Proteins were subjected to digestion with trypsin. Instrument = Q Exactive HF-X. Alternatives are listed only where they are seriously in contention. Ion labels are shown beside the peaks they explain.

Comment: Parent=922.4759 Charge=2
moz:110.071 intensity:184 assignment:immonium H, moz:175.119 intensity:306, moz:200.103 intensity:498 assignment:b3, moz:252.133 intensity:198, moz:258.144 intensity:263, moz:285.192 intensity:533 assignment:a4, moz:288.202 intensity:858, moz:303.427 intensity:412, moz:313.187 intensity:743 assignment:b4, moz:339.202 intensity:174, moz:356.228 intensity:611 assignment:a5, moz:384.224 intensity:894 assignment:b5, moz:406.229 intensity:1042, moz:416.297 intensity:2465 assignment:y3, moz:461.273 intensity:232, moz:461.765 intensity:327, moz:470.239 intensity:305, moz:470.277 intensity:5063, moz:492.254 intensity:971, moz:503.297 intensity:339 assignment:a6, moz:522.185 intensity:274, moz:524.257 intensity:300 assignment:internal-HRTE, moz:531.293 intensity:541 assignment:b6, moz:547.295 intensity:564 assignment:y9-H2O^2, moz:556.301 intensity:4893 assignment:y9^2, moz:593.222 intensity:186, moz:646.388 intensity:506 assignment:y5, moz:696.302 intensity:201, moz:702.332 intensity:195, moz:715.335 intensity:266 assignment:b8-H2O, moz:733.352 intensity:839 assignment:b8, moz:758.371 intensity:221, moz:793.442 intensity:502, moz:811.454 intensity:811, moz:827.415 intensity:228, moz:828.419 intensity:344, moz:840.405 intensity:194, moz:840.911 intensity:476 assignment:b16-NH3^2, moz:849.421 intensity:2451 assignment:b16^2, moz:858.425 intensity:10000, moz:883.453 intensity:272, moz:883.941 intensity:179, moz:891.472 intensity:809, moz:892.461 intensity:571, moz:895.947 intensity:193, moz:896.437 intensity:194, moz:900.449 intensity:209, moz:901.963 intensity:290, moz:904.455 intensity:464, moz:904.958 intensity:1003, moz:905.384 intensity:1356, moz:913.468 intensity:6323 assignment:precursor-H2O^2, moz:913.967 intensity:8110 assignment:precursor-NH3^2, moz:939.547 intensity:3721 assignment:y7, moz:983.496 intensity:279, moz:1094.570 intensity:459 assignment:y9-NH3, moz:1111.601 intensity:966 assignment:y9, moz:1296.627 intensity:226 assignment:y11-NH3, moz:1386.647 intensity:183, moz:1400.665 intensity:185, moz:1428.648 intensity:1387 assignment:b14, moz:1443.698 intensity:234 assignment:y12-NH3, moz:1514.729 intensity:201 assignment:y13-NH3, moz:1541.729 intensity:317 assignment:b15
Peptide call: AAGLAFSDGDHRTEIRK
Confidence: 99%
Precursor error: +1.9 ppm | Bonds covered: 10 of 16 | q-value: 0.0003 | Order not shown by the fragments: A1-G3, S7-D8, G9-D10, H11-R12, T13-E14